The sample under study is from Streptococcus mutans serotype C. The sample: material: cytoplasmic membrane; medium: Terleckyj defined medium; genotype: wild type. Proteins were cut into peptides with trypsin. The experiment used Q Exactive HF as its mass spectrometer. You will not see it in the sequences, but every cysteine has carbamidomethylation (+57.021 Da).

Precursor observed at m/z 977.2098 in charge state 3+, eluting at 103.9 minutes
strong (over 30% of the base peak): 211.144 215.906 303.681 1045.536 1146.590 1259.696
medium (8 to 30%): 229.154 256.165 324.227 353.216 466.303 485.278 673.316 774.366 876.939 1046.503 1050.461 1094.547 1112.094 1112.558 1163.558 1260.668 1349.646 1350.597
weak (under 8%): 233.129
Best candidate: AALPLIKEELVN(deam)GIAHITGGGFIENVPR - weak, 40%
Ion assignments: 485.278 y4 | 1045.536 y10 | 1146.590 y11 | 1259.696 y12 | 876.939 y17^2 | 1112.094 y21^2 | 256.165 b3 | 353.216 b4 | 466.303 b5 | 211.144 internal-LP | 324.227 internal-LPL